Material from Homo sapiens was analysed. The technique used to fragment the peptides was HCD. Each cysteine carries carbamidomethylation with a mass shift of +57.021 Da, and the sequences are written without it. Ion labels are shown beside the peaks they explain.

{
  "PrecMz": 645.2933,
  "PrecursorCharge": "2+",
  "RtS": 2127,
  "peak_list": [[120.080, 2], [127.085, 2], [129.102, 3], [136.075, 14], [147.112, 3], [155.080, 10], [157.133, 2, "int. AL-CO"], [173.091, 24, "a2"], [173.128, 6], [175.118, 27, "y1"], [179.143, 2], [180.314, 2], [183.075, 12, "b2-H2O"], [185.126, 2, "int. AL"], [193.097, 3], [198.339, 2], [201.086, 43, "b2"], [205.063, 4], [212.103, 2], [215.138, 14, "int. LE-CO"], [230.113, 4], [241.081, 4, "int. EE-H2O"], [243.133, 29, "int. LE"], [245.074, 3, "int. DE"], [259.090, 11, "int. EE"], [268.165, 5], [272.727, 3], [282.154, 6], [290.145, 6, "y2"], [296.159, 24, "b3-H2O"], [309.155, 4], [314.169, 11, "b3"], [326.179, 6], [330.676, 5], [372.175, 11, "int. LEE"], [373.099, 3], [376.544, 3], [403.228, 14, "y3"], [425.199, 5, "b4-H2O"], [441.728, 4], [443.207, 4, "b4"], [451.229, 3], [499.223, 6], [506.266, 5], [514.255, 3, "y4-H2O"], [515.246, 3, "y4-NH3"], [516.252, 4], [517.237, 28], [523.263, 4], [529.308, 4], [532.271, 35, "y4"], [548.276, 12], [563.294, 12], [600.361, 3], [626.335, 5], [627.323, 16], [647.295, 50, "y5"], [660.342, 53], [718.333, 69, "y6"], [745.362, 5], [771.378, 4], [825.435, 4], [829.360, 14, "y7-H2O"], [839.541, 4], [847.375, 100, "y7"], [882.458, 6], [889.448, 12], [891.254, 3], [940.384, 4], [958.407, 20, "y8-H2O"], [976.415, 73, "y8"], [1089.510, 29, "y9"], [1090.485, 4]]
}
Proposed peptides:
1. EALEEADELDR	99%
Formula: C52H84N14O24; Matched intensity: 68%; Bond coverage: 9 of 10; Protein match: Nucleolar protein 12 (NOL12, Q9UGY1); Protein's organism: Homo sapiens; Stretches of unproven order: E1-A2